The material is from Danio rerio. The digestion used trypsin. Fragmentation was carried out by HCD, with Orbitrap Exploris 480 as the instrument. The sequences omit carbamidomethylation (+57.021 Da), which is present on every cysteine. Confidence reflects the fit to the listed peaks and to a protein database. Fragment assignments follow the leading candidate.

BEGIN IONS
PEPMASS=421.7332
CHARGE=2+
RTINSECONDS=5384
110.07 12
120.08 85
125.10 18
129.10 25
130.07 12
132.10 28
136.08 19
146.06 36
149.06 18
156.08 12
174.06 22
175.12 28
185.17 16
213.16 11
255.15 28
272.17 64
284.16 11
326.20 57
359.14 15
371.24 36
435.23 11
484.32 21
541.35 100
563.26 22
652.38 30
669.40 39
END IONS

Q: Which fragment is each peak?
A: 175.12: y1 +R; 272.17: y2 +P; 371.24: y3 +V; 484.32: y4 +I; 541.35: y5 +G; 669.40: y6 +Q; 174.06: b1 +[Acetyl]-M; 359.14: b3 +QG; 255.15: y2-NH3; 652.38: y6-NH3; 146.06: a1; 185.17: internal IV-CO; 213.16: internal IV

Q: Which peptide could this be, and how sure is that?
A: {"[Acetyl]-MQGIVPR": "near certain, 99%"}

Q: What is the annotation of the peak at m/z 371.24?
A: The ion at m/z 371.24 is y3, corresponding to the last 3 residues (VPR), charge 1+.

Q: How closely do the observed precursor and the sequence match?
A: The mass error is +4.6 ppm, as the calculated m/z is 421.7313.